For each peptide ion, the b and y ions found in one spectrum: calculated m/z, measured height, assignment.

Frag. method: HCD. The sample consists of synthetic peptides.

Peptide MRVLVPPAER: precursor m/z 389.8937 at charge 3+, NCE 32
```text
175.119 Th / 25 (y1+)
236.629 Th / 17 (y4++)
250.654 Th / 1 (b4++)
285.156 Th / 35 (y5++)
288.149 Th / 13 (b2+)
304.162 Th / 3 (y2+)
375.199 Th / 13 (y3+)
387.217 Th / 18 (b3+)
472.251 Th / 100 (y4+)
500.301 Th / 61 (b4+)
569.304 Th / 41 (y5+)
599.370 Th / 45 (b5+)
```

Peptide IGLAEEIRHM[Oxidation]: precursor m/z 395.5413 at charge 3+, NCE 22
```text
166.053 Th / 3 (y1+)
171.113 Th / 7 (b2+)
286.652 Th / 2 (y4++)
303.112 Th / 1 (y2+)
415.695 Th / 4 (y6++)
451.213 Th / 17 (y7++)
459.213 Th / 2 (y3+)
507.755 Th / 21 (y8++)
536.266 Th / 100 (y9++)
572.297 Th / 3 (y4+)
701.340 Th / 3 (y5+)
830.383 Th / 4 (y6+)
901.420 Th / 4 (y7+)
```

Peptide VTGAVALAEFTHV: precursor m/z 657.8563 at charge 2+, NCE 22
```text
201.123 Th / 30 (b2+)
255.145 Th / 11 (y2+)
258.145 Th / 5 (b3+)
329.182 Th / 54 (b4+)
356.193 Th / 6 (y3+)
428.250 Th / 48 (b5+)
493.769 Th / 3 (y9++)
499.287 Th / 27 (b6+)
503.261 Th / 17 (y4+)
557.798 Th / 3 (y11++)
599.317 Th / 12 (b12++)
608.322 Th / 15 (y12++)
612.372 Th / 27 (b7+)
632.304 Th / 29 (y5+)
683.409 Th / 11 (b8+)
703.341 Th / 62 (y6+)
812.451 Th / 9 (b9+)
816.425 Th / 52 (y7+)
887.462 Th / 100 (y8+)
959.520 Th / 2 (b10+)
986.531 Th / 43 (y9+)
1057.568 Th / 5 (y10+)
1060.567 Th / 4 (b11+)
1114.589 Th / 45 (y11+)
1215.637 Th / 5 (y12+)
```

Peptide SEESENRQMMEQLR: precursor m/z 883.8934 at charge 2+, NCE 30
```text
175.119 Th / 58 (y1+)
217.082 Th / 25 (b2+)
346.124 Th / 8 (b3+)
416.262 Th / 42 (y3+)
545.304 Th / 8 (y4+)
603.298 Th / 68 (y9++)
676.345 Th / 11 (y5+)
711.335 Th / 86 (y11++)
775.856 Th / 100 (y12++)
807.385 Th / 22 (y6+)
832.343 Th / 18 (b7+)
935.444 Th / 29 (y7+)
960.402 Th / 8 (b8+)
1091.442 Th / 8 (b9+)
1222.483 Th / 7 (b10+)
1351.525 Th / 31 (b11+)
1479.584 Th / 21 (b12+)
1592.668 Th / 18 (b13+)
```

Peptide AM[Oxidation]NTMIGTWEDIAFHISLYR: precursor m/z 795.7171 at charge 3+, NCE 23
```text
175.119 Th / 3 (y1+)
219.080 Th / 31 (b2+)
333.123 Th / 8 (b3+)
434.170 Th / 22 (b4+)
538.298 Th / 6 (y4+)
560.319 Th / 3 (y9++)
565.211 Th / 17 (b5+)
617.833 Th / 3 (y10++)
678.295 Th / 17 (b6+)
682.354 Th / 3 (y11++)
775.394 Th / 17 (y12++)
788.441 Th / 6 (y6+)
825.917 Th / 11 (y13++)
854.428 Th / 100 (y14++)
910.970 Th / 61 (y15++)
935.510 Th / 3 (y7+)
976.490 Th / 39 (y16++)
1006.547 Th / 3 (y8+)
1027.014 Th / 19 (y17++)
1084.036 Th / 58 (y18++)
```

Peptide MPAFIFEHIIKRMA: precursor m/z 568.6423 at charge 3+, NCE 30
```text
229.101 Th / 7 (b2+)
300.138 Th / 12 (b3+)
366.233 Th / 3 (y6++)
377.197 Th / 8 (y3+)
434.763 Th / 10 (y7++)
487.234 Th / 5 (b8++)
499.284 Th / 2 (y8++)
505.292 Th / 9 (y4+)
560.290 Th / 3 (b5+)
572.818 Th / 21 (y9++)
618.376 Th / 22 (y5+)
629.360 Th / 29 (y10++)
702.895 Th / 53 (y11++)
707.359 Th / 7 (b6+)
731.460 Th / 11 (y6+)
738.413 Th / 75 (y12++)
786.940 Th / 100 (y13++)
836.401 Th / 3 (b7+)
868.519 Th / 8 (y7+)
997.561 Th / 6 (y8+)
1144.630 Th / 7 (y9+)
1257.714 Th / 2 (y10+)
```

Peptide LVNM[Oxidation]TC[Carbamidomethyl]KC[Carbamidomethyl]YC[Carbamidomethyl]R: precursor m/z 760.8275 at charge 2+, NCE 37
```text
175.119 Th / 27 (y1+)
213.160 Th / 32 (b2+)
327.203 Th / 25 (b3+)
335.150 Th / 25 (y2+)
473.688 Th / 8 (y6++)
498.213 Th / 28 (y3+)
524.212 Th / 10 (y7++)
654.751 Th / 25 (y9++)
658.244 Th / 100 (y4+)
786.339 Th / 46 (y5+)
946.369 Th / 87 (y6+)
1047.417 Th / 73 (y7+)
```

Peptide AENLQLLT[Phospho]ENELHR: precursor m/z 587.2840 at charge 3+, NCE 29
```text
175.119 Th / 32 (y1+)
201.087 Th / 100 (b2+)
312.178 Th / 27 (y2+)
315.130 Th / 71 (b3+)
425.262 Th / 20 (y3+)
428.214 Th / 24 (b4+)
554.305 Th / 49 (y4+)
602.790 Th / 34 (y9++)
668.347 Th / 43 (y5+)
669.357 Th / 27 (b6+)
723.361 Th / 39 (y11++)
780.383 Th / 63 (y12++)
797.390 Th / 28 (y6+)
978.404 Th / 16 (y7+)
1091.488 Th / 14 (y8+)
1204.572 Th / 14 (y9+)
```

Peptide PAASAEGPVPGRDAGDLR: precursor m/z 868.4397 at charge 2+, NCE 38
```text
169.097 Th / 14 (b2+)
175.119 Th / 23 (y1+)
240.134 Th / 11 (b3+)
288.203 Th / 100 (y2+)
327.166 Th / 5 (b4+)
398.203 Th / 3 (b5+)
478.749 Th / 2 (y9++)
527.246 Th / 3 (b6+)
531.289 Th / 12 (y5+)
584.267 Th / 2 (b7+)
605.320 Th / 7 (y12++)
646.315 Th / 3 (y6+)
681.320 Th / 1 (b8+)
780.389 Th / 3 (b9+)
781.384 Th / 1 (b17++)
859.438 Th / 2 (y8+)
956.491 Th / 1 (y9+)
1090.564 Th / 2 (b12+)
1205.591 Th / 7 (b13+)
1333.650 Th / 1 (b15+)
1448.676 Th / 21 (b16+)
```